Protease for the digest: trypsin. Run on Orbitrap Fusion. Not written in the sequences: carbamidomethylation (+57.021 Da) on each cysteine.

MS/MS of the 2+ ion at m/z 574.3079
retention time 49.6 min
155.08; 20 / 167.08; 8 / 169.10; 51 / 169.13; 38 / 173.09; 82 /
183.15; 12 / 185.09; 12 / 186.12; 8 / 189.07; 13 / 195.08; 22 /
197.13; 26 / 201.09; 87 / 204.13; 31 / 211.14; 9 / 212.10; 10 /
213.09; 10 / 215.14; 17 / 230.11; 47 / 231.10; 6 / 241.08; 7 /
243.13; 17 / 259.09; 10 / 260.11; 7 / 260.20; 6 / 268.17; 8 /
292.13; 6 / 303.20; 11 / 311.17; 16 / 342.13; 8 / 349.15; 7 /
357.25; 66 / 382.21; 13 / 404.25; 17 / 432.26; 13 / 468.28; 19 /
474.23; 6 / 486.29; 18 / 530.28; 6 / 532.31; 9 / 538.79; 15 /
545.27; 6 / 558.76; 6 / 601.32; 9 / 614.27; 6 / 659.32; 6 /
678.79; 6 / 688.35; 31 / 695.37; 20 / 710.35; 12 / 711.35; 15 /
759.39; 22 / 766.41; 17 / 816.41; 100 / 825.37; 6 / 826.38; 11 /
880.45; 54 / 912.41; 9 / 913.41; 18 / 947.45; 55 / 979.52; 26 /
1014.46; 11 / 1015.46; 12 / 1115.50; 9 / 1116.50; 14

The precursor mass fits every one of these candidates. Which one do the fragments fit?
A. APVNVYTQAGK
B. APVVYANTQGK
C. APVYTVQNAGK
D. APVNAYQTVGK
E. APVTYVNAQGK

APVNAYQTVGK, option D.

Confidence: secure, 99%
Marked peaks: {"y2": 204.13, "y3": 303.20, "y4": 404.25, "y5": 532.31, "y6": 695.37, "y7": 766.41, "y8": 880.45, "y9": 979.52, "y10^2": 538.79, "b2": 169.10, "b3": 268.17, "b4": 382.21, "y2-H2O": 186.12, "y10-NH3^2": 530.28, "internal-PVN": 311.17, "internal-NAY": 349.15, "internal-PVNAY": 545.27}